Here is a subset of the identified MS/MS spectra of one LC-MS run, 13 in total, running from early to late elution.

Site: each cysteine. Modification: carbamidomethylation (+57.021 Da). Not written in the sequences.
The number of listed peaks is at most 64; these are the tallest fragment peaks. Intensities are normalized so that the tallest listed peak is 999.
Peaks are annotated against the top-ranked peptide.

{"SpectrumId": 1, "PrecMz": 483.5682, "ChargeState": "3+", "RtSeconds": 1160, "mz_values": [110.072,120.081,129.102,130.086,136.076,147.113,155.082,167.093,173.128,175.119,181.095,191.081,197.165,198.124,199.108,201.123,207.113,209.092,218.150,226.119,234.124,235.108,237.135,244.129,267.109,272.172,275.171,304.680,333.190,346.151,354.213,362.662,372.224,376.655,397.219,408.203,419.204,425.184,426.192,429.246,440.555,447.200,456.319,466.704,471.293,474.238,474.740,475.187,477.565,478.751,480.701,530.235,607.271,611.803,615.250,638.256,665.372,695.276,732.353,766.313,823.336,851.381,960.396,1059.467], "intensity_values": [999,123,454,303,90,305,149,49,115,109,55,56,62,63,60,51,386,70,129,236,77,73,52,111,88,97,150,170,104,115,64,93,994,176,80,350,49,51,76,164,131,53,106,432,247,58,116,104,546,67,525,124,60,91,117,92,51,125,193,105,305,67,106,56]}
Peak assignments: 147.113 (y1); 218.150 (y2); 275.171 (y3); 372.224 (y4); 471.293 (y5); 304.680 (y6(2+)); 665.372 (y7); 333.190 (y7(2+)); 397.219 (y9(2+)); 478.751 (y10(2+)); 611.803 (y12(2+)); 408.203 (y12(3+)); 440.555 (y13(3+)); 129.102 (y1-H2O); 130.086 (y1-NH3); 201.123 (y2-NH3); 354.213 (y4-H2O); 209.092 (b2-H2O); 346.151 (b3-H2O); 638.256 (b5-H2O); 695.276 (b6-H2O); 766.313 (b7-H2O); 823.336 (b8-H2O); 960.396 (b9-H2O); 480.701 (b9-H2O(2+)); 1059.467 (b10-H2O); 530.235 (b10-H2O(2+)); 607.271 (b12-H2O(2+)); 199.108 (a2); 477.565 (precursor-H2O(3+)); 155.082 (int. PG); 226.119 (int. PGA); 237.135 (int. HV); 267.109 (int. HE); 110.072 (imm(H)); 136.076 (imm(Y))
Top candidate: EPHEYGAGHVPGAK (prob. 99%)
PTMs: none; Bonds covered: 11 of 13

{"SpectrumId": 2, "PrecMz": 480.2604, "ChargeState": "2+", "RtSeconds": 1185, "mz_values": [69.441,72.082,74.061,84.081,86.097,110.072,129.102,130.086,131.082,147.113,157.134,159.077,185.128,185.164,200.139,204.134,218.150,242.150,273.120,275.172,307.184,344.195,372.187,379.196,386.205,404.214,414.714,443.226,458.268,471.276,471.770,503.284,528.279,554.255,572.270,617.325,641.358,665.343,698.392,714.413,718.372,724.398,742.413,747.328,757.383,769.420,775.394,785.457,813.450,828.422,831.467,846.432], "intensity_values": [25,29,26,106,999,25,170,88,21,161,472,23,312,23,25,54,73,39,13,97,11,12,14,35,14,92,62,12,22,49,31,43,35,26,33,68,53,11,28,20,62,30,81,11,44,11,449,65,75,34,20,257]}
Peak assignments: 147.113 (y1); 204.134 (y2); 275.172 (y3); 404.214 (y4); 503.284 (y5); 617.325 (y6); 718.372 (y7); 775.394 (y8); 846.432 (y9); 185.128 (b2); 242.150 (b3); 129.102 (y1-H2O); 130.086 (y1-NH3); 386.205 (y4-H2O); 757.383 (y8-H2O); 379.196 (y8-H2O(2+)); 828.422 (y9-H2O); 414.714 (y9-H2O(2+)); 157.134 (a2); 131.082 (int. GT-CO); 159.077 (int. GT); 273.120 (int. GTN); 372.187 (int. GTNV); 72.082 (imm(V)); 74.061 (imm(T)); 84.081 (imm(K-NH3)); 86.097 (imm(L/I))
Top candidate: LAGTNVEAGK (prob. 99%)
PTMs: none; Bonds covered: 9 of 9

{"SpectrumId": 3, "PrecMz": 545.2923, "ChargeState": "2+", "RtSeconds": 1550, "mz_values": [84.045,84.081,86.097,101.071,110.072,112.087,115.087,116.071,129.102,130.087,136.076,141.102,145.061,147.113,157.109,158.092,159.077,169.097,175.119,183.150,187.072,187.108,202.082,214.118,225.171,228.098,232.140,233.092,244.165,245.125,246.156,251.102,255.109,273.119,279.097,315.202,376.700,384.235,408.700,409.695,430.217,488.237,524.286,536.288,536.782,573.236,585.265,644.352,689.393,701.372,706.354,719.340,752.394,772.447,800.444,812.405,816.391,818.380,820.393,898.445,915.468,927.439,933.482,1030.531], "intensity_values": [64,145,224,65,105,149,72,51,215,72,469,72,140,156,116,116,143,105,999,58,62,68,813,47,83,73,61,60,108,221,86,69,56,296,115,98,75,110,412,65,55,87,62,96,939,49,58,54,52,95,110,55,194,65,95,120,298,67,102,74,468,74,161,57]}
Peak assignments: 175.119 (y1); 706.354 (y6); 820.393 (y7); 933.482 (y8); 384.235 (b3); 644.352 (b5); 701.372 (b6); 800.444 (b7); 915.468 (b8); 157.109 (y1-H2O); 158.092 (y1-NH3); 273.119 (y2-NH3); 232.140 (b4-H2O(2+)); 898.445 (b8-NH3); 772.447 (a7); 536.288 (precursor-H2O(2+)); 536.782 (precursor-NH3(2+)); 86.097 (imm(L/I)); 112.087 (imm(R-NH3)); 136.076 (imm(Y))
Top candidate: RINPYGVDR (prob. 99%)
PTMs: none; Bonds covered: 7 of 8

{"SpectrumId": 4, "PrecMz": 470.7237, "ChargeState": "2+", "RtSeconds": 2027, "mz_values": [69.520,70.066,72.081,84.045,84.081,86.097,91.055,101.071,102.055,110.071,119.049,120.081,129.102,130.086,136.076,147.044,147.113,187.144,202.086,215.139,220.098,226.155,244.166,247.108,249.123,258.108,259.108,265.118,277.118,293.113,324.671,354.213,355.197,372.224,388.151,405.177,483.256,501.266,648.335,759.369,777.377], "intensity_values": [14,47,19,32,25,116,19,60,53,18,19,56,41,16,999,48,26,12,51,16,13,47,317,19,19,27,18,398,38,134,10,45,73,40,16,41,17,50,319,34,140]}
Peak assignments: 147.113 (y1); 244.166 (y2); 372.224 (y3); 501.266 (y4); 648.335 (y5); 324.671 (y5(2+)); 777.377 (y6); 293.113 (b2); 129.102 (y1-H2O); 130.086 (y1-NH3); 226.155 (y2-H2O); 354.213 (y3-H2O); 355.197 (y3-NH3); 483.256 (y4-H2O); 759.369 (y6-H2O); 265.118 (a2); 249.123 (int. EF-CO); 258.108 (int. EQ); 259.108 (int. EF-H2O); 277.118 (int. EF); 405.177 (int. FEQ); 70.066 (imm(P)); 84.045 (imm(E-H2O)); 84.081 (imm(K-NH3)); 101.071 (imm(Q)); 102.055 (imm(E)); 120.081 (imm(F)); 136.076 (imm(Y))
Top candidate: YEFEQPK (prob. 99%)
PTMs: none; Bonds covered: 6 of 6

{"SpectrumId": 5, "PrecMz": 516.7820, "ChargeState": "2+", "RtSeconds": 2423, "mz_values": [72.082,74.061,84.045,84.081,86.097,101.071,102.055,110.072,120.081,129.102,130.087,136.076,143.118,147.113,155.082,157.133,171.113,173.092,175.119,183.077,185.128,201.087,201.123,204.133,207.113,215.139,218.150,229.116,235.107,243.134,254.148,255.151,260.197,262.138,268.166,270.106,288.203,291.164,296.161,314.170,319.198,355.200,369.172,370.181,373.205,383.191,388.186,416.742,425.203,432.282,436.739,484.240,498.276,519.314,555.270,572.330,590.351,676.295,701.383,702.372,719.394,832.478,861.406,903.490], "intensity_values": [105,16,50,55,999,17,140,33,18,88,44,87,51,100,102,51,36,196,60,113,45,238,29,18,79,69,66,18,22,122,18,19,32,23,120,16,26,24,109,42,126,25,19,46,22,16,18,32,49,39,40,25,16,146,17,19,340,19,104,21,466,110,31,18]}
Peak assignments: 147.113 (y1); 218.150 (y2); 319.198 (y3); 432.282 (y4); 519.314 (y5); 590.351 (y6); 719.394 (y7); 832.478 (y8); 416.742 (y8(2+)); 201.087 (b2); 314.170 (b3); 129.102 (y1-H2O); 130.087 (y1-NH3); 201.123 (y2-NH3); 701.383 (y7-H2O); 702.372 (y7-NH3); 183.077 (b2-H2O); 296.161 (b3-H2O); 425.203 (b4-H2O); 102.055 (a1); 173.092 (a2); 157.133 (int. AI-CO); 185.128 (int. AI); 215.139 (int. LT); 243.134 (int. IE); 74.061 (imm(T)); 84.045 (imm(E-H2O)); 84.081 (imm(K-NH3)); 86.097 (imm(L/I))
Top candidate: EAIEASLTAK (prob. 99%)
PTMs: none; Bonds covered: 8 of 9

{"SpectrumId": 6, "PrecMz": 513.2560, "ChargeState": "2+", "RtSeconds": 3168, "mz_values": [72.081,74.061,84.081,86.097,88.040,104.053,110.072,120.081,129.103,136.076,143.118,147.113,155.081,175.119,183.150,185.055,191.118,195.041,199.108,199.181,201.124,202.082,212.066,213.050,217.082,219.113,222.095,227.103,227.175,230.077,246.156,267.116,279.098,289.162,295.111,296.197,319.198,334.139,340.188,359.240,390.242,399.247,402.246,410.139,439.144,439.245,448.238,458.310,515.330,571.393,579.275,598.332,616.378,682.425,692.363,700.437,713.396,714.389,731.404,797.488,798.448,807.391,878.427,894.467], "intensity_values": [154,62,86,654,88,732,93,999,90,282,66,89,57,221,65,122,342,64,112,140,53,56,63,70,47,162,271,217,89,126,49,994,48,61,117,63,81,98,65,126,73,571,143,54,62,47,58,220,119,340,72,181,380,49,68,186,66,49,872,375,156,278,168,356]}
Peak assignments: 175.119 (y1); 289.162 (y2); 402.246 (y3); 515.330 (y4); 616.378 (y5); 731.404 (y6); 894.467 (y7); 295.111 (b2); 410.139 (b3); 713.396 (y6-H2O); 267.116 (a2); 199.181 (int. LL-CO); 217.082 (int. DT); 227.175 (int. LL); 279.098 (int. YD); 74.061 (imm(T)); 86.097 (imm(L/I)); 88.040 (imm(D)); 104.053 (imm(M)); 136.076 (imm(Y))
Top candidate: MYDTLLNR (prob. 99%)
PTMs: none; Bonds covered: 7 of 7

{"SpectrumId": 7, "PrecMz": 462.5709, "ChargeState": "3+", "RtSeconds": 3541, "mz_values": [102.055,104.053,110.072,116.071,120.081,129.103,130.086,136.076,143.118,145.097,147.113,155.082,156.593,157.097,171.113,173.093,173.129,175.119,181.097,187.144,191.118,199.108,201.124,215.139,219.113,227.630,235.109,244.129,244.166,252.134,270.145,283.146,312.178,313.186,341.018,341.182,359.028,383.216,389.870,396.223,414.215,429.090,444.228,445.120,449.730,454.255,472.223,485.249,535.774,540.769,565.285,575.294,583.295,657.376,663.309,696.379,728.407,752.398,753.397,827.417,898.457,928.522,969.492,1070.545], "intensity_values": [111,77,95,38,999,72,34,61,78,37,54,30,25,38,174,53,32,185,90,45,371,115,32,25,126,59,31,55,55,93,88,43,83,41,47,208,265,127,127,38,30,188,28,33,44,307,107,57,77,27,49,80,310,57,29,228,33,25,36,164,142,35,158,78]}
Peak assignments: 175.119 (y1); 312.178 (y2); 156.593 (y2(2+)); 383.216 (y3); 454.255 (y4); 227.630 (y4(2+)); 583.295 (y5); 696.379 (y6); 827.417 (y7); 414.215 (y7(2+)); 898.457 (y8); 449.730 (y8(2+)); 969.492 (y9); 485.249 (y9(2+)); 1070.545 (y10); 535.774 (y10(2+)); 389.870 (y11(3+)); 219.113 (b2); 565.285 (y5-H2O); 283.146 (y5-H2O(2+)); 575.294 (y11-H2O(2+)); 191.118 (a2); 145.097 (int. TA-CO); 155.082 (int. TA-H2O); 171.113 (int. PT-CO); 173.093 (int. TA); 181.097 (int. PT-H2O); 199.108 (int. PT); 244.129 (int. TAA); 252.134 (int. APT-H2O); 270.145 (int. APT); 341.182 (int. APTA); 472.223 (int. PTAAM); 102.055 (imm(E)); 104.053 (imm(M)); 110.072 (imm(H)); 120.081 (imm(F))
Top candidate: FAPTAAMLEAAHR (prob. 99%)
PTMs: none; Bonds covered: 11 of 12

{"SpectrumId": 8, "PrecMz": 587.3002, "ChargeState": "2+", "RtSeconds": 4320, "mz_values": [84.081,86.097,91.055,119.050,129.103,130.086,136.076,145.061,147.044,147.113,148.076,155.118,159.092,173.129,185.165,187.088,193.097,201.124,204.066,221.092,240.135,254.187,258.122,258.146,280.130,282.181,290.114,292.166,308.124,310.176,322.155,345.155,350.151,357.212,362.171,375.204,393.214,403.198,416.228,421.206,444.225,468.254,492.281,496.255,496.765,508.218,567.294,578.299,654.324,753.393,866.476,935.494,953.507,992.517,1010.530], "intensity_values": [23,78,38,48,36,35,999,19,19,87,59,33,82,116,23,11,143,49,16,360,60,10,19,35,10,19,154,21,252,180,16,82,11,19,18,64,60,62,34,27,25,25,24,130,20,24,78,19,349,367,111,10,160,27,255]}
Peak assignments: 147.113 (y1); 310.176 (y2); 496.255 (y3); 567.294 (y4); 654.324 (y5); 753.393 (y6); 866.476 (y7); 953.507 (y8); 1010.530 (y9); 221.092 (b2); 308.124 (b3); 421.206 (b4); 129.103 (y1-H2O); 130.086 (y1-NH3); 292.166 (y2-H2O); 935.494 (y8-H2O); 468.254 (y8-H2O(2+)); 992.517 (y9-H2O); 496.765 (y9-H2O(2+)); 290.114 (b3-H2O); 403.198 (b4-H2O); 193.097 (a2); 280.130 (a3); 393.214 (a4); 578.299 (precursor-H2O(2+)); 145.061 (int. GS); 173.129 (int. SL-CO); 201.124 (int. SL); 240.135 (int. GSL-H2O); 258.122 (int. AW); 258.146 (int. GSL); 322.155 (int. WY-CO); 345.155 (int. SAW); 350.151 (int. WY); 357.212 (int. GSLV); 444.225 (int. VSAW); 508.218 (int. SAWY); 84.081 (imm(K-NH3)); 86.097 (imm(L/I)); 136.076 (imm(Y)); 159.092 (imm(W))
Top candidate: YGSLVSAWYK (prob. 99%)
PTMs: none; Bonds covered: 9 of 9

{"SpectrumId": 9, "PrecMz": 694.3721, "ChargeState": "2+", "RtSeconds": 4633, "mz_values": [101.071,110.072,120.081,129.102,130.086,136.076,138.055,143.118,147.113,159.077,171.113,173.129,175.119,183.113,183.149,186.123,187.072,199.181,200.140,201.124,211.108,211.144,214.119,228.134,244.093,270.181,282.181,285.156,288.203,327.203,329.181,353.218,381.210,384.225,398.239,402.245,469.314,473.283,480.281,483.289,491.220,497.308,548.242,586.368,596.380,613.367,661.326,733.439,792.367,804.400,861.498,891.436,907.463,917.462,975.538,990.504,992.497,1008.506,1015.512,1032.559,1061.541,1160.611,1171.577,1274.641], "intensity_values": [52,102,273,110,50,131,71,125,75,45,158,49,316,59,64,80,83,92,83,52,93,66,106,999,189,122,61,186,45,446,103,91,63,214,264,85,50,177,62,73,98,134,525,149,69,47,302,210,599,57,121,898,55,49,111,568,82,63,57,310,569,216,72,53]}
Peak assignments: 175.119 (y1); 491.220 (y4); 548.242 (y5); 661.326 (y6); 792.367 (y7); 891.436 (y8); 990.504 (y9); 1061.541 (y10); 1160.611 (y11); 1274.641 (y12); 228.134 (b2); 327.203 (b3); 398.239 (b4); 497.308 (b5); 596.380 (b6); 211.108 (b2-NH3); 381.210 (b4-NH3); 480.281 (b5-NH3); 200.140 (a2); 469.314 (a5); 143.118 (int. VA-CO); 171.113 (int. VA); 186.123 (int. NV-CO); 214.119 (int. NV); 270.181 (int. VAV); 285.156 (int. NVA); 384.225 (int. NVAV)
Top candidate: INVAVVMLGSNDR (prob. 99%)
PTMs: none; Bonds covered: 10 of 12
Another precursor seems to contribute: GEGLGNQFLANIR, 2+, precursor 694.87. Ions: 187.072 (b2); 244.093 (b3); 288.203 (y2); 402.245 (y3); 473.283 (y4); 586.368 (y5); 733.439 (y6); 861.498 (y7); 975.538 (y8); 1032.559 (y9)

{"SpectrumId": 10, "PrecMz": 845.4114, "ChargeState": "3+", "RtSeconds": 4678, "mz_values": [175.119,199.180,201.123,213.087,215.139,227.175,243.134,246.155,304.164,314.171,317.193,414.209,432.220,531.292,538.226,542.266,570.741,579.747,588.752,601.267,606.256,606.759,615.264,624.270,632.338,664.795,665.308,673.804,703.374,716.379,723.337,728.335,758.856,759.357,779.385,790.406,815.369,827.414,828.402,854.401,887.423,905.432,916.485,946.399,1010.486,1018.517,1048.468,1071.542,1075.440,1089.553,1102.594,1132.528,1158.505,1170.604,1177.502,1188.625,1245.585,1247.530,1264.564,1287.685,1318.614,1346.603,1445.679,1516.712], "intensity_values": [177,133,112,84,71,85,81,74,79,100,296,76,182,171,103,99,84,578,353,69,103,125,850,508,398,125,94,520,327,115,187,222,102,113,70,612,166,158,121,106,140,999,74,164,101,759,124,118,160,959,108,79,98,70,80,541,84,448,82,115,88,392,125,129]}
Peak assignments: 175.119 (y1); 246.155 (y2); 317.193 (y3); 432.220 (y4); 531.292 (y5); 632.338 (y6); 703.374 (y7); 790.406 (y8); 905.432 (y9); 1018.517 (y10); 1089.553 (y11); 1188.625 (y12); 1287.685 (y13); 414.209 (b3); 542.266 (b4); 728.335 (b6); 815.369 (b7); 946.399 (b8); 1075.440 (b9); 538.226 (b9(2+)); 588.752 (b10(2+)); 1247.530 (b11); 624.270 (b11(2+)); 1346.603 (b12); 673.804 (b12(2+)); 1445.679 (b13); 723.337 (b13(2+)); 1516.712 (b14); 758.856 (b14(2+)); 887.423 (y9-H2O); 1071.542 (y11-H2O); 1170.604 (y12-H2O); 579.747 (b10-H2O(2+)); 615.264 (b11-H2O(2+)); 664.795 (b12-H2O(2+)); 1318.614 (a12); 201.123 (int. TV); 759.357 (b14(2+) M+1)
Top candidate: REQQGESMETAVVAIDSATVDAAR (prob. 99%)
PTMs: none; Bonds covered: 20 of 23

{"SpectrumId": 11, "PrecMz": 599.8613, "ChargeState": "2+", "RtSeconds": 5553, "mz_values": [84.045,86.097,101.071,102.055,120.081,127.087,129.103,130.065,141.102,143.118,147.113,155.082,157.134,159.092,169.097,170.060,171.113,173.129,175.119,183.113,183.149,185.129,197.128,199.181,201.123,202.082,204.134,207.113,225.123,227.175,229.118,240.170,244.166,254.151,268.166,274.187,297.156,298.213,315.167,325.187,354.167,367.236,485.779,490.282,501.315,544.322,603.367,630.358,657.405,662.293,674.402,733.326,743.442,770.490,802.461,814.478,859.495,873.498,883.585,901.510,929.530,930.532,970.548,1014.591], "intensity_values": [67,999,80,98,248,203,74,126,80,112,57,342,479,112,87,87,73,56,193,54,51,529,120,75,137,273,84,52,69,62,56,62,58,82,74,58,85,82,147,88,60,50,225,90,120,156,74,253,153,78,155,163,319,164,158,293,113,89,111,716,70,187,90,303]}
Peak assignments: 175.119 (y1); 274.187 (y2); 501.315 (y4); 630.358 (y5); 743.442 (y6); 814.478 (y7); 901.510 (y8); 1014.591 (y9); 185.129 (b2); 298.213 (b3); 367.236 (b4-H2O); 157.134 (a2); 173.129 (int. LS-CO); 183.113 (int. LS-H2O); 199.181 (int. LL-CO); 201.123 (int. LS); 227.175 (int. LL); 84.045 (imm(E-H2O)); 86.097 (imm(L/I)); 101.071 (imm(Q)); 102.055 (imm(E))
Top candidate: ALLSAIEQVVR (prob. 99%)
PTMs: none; Bonds covered: 8 of 10
Another precursor seems to contribute: LDPAQALAMIR, 2+, precursor 599.83. Ions: 229.118 (b2); 490.282 (y4); 603.367 (y5); 674.402 (y6); 802.461 (y7); 873.498 (y8); 970.548 (y9)

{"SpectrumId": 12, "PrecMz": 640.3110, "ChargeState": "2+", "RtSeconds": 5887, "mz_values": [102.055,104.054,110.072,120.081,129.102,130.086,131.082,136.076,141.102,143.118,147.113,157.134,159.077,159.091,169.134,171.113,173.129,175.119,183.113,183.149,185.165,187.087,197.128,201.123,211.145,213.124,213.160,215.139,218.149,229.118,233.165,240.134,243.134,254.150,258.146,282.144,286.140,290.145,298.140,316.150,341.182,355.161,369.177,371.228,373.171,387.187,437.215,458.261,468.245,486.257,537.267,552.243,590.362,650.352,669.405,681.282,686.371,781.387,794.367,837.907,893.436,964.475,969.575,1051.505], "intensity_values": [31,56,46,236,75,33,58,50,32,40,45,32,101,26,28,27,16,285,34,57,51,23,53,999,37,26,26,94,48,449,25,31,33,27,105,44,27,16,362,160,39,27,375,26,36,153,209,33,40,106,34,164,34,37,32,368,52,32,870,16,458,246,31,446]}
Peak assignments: 175.119 (y1); 290.145 (y2); 437.215 (y3); 552.243 (y4); 681.282 (y5); 794.367 (y6); 893.436 (y7); 964.475 (y8); 1051.505 (y9); 229.118 (b2); 316.150 (b3); 387.187 (b4); 486.257 (b5); 298.140 (b3-H2O); 369.177 (b4-H2O); 468.245 (b5-H2O); 201.123 (a2); 458.261 (a5); 131.082 (int. SA-CO); 143.118 (int. AV-CO); 159.077 (int. SA); 171.113 (int. AV); 185.165 (int. VL-CO); 213.160 (int. VL); 215.139 (int. LE-CO); 240.134 (int. SAV-H2O); 243.134 (int. LE); 258.146 (int. SAV); 371.228 (int. LSAV); 102.055 (imm(E)); 120.081 (imm(F))
Top candidate: DLSAVLEDFDR (prob. 99%)
PTMs: none; Bonds covered: 9 of 10

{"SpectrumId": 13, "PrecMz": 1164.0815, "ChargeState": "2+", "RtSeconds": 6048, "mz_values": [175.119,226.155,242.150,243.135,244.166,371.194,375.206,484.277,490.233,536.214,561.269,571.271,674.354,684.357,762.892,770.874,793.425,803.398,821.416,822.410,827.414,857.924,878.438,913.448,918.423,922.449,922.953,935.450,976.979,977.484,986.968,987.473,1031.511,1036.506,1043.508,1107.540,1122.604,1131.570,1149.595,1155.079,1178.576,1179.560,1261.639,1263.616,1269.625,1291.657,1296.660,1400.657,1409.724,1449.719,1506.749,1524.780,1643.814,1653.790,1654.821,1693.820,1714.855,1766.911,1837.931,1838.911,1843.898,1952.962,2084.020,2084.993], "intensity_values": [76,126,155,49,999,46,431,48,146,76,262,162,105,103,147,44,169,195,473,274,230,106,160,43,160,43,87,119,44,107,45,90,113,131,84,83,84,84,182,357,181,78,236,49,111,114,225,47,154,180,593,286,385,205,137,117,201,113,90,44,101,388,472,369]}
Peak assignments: 244.166 (y2); 375.206 (y3); 490.233 (y4); 561.269 (y5); 674.354 (y6); 803.398 (y7); 918.423 (y8); 1031.511 (y9); 1178.576 (y10); 1291.657 (y11); 1449.719 (y13); 1506.749 (y14); 1643.814 (y15); 822.410 (y15(2+)); 1714.855 (y16); 857.924 (y16(2+)); 1843.898 (y17); 922.449 (y17(2+)); 986.968 (y18(2+)); 1043.508 (y19(2+)); 1107.540 (y21(2+)); 242.150 (b3); 484.277 (b5); 684.357 (b7); 821.416 (b8); 878.438 (b9); 935.450 (b10); 1036.506 (b11); 1149.595 (b12); 1296.660 (b13); 1524.780 (b15); 762.892 (b15(2+)); 827.414 (b16(2+)); 1766.911 (b17); 1837.931 (b18); 1952.962 (b19); 976.979 (b19(2+)); 2084.020 (b20); 226.155 (y2-H2O); 913.448 (y17-H2O(2+)); 1131.570 (b12-H2O); 793.425 (a8); 1155.079 (precursor-H2O(2+)); 243.135 (int. LE); 371.194 (int. GALE); 922.953 (y17(2+) M+1); 987.473 (y18(2+) M+1)
Top candidate: IGALEEAHGGTLFLDEIADMPK (prob. 99%)
PTMs: none; Bonds covered: 19 of 21

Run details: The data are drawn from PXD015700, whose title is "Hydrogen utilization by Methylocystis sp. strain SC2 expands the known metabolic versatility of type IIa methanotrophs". Origin (species): Methylocystis hydrogenophila. Sample conditions: strain: SC2; material: cells. Enzymatic digestion was performed using trypsin. The mass spectrometer was Q Exactive.